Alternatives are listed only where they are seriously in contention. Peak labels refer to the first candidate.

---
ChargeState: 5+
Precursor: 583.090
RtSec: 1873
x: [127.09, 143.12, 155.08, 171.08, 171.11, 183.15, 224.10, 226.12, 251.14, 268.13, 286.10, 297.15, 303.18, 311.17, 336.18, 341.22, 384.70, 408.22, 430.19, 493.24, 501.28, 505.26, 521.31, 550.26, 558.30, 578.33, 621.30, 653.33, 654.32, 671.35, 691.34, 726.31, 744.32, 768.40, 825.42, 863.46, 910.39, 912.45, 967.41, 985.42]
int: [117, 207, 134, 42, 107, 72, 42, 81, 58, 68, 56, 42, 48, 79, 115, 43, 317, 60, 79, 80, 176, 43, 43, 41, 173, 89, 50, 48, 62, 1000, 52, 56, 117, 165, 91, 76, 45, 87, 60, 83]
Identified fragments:
303.18 y3
501.28 y5
251.14 y5^2
558.30 y6
671.35 y7
336.18 y7^2
768.40 y8
384.70 y8^2
825.42 y9
912.45 y10
505.26 y11^2
171.11 b2
863.46 b10
653.33 y7-H2O
654.32 y7-NH3
311.17 b4-H2O
408.22 b5-H2O
521.31 b6-H2O
578.33 b7-H2O
143.12 a2
127.09 int GP-CO
155.08 int GP
171.08 int P[Oxidation]G
226.12 int AGP
268.13 int GPP[Oxidation]
286.10 int P[Oxidation]GD
430.19 int DKGE
Best candidate: GLTGPIGPP[Oxidation]GP[Oxidation]AGAP[Oxidation]GDKGEAGPSGPP[Oxidation]GPTGAR - 25%; GLTGPIGP[Oxidation]P[Oxidation]GPAGAP[Oxidation]GDKGEAGPSGPP[Oxidation]GPTGAR - 5%; GLTGPIGPP[Oxidation]GPAGAP[Oxidation]GDKGEAGP[Oxidation]SGPP[Oxidation]GPTGAR - 5%
Positional isomers that this scan does not fully resolve.

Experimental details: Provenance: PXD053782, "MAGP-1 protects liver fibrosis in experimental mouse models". The sample under study is from Mus musculus. The study asks how loss of the microfibril protein MFAP-2 affects the extracellular matrix in fibrotic mouse liver. Livers from Mfap2 knockout mice and wild-type littermates, both given carbon tetrachloride (CCl4) for 8 weeks, were decellularized, and the insoluble matrisome of the scaffolds was compared by label-free proteomics. Sample details: material: liver extracellular matrix scaffold; genotype: wild type (Mfap2+/+ littermate); treatment: carbon tetrachloride (CCl4) injection; time: 8 weeks of CCl4; extract: decellularized insoluble matrix, in-solution digest. Protease used: trypsin. Instrument and fragmentation method: LTQ Orbitrap Elite, HCD.